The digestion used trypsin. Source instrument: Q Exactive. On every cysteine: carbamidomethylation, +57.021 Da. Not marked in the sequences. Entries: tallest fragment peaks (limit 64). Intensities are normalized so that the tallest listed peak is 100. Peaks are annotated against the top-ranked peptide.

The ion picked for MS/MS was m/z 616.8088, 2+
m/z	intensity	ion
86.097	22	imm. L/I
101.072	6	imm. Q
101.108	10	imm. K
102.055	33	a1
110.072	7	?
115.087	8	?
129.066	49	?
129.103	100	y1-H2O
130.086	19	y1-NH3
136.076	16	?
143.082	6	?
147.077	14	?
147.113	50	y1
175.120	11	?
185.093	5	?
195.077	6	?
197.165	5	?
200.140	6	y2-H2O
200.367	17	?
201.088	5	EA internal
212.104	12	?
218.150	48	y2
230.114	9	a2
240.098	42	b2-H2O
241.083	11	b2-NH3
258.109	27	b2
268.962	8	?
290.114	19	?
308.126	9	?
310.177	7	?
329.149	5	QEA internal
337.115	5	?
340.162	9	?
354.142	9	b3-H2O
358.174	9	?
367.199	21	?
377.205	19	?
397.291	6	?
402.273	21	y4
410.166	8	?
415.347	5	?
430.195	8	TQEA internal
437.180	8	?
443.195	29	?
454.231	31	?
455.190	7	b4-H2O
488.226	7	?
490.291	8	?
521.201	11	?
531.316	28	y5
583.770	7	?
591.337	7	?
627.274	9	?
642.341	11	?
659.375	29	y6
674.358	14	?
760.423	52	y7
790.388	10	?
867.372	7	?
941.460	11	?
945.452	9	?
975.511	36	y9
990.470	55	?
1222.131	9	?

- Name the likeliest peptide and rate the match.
  EQNTTQEAIAK - 99%

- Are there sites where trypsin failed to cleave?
  None.

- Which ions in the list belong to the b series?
  b2.

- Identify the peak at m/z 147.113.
  At m/z 147.113: y1, corresponding to the last residue (K), charge 1+.

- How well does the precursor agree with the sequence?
  The mass error is -1.1 ppm, as the calculated m/z is 616.8095.